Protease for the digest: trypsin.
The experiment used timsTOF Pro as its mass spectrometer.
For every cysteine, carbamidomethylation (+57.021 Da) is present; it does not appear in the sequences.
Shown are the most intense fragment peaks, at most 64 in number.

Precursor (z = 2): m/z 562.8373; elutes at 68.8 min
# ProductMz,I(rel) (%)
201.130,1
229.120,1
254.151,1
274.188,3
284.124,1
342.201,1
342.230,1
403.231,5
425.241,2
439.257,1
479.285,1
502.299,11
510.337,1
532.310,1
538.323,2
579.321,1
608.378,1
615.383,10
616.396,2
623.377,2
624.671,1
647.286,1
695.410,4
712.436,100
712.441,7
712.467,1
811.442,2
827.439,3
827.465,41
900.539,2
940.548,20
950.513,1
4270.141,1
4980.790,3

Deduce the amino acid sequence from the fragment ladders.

The uncharged mass of the precursor at m/z 562.8373 (2+) is 1123.660 Da.

y ladder (C-terminus first), start = water + proton (19.018):
y2 274.188: +255.170 = a gap consistent with R + V
y3 403.231: +129.043 = E
y4 502.299: +99.068 = V
y5 615.383: +113.084 = L/I
y6 712.436: +97.053 = P
y7 827.465: +115.029 = D
y8 940.548: +113.083 = L/I
Beyond the last y ion, up to the whole peptide (MH+): 184.12 = a gap consistent with A + L/I

Sequence with mass gaps: [gap 184.12]LDPLVE[gap 255.170]. Leu and Ile weigh the same, so both are written L.

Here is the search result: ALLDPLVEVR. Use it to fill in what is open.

The gap of 184.12 is AL, calculated 184.121.
The gap of 255.170 is VR, calculated 255.170.
Calculated mass 1123.660 Da; observed 1123.660 Da.

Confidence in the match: 0.99
Ion assignments:
| m/z | ion |
|---|---|
| 274.188 | y2 |
| 403.231 | y3 |
| 502.299 | y4 |
| 615.383 | y5 |
| 712.436 | y6 |
| 827.465 | y7 |
| 940.548 | y8 |
| 623.377 | b6 |
| 695.410 | y6-NH3 |
| 229.120 | LD internal |
| 342.201 | LLD internal |
| 425.241 | DPLV internal |
| 439.257 | LLDP internal |
| 538.323 | PLVEV internal |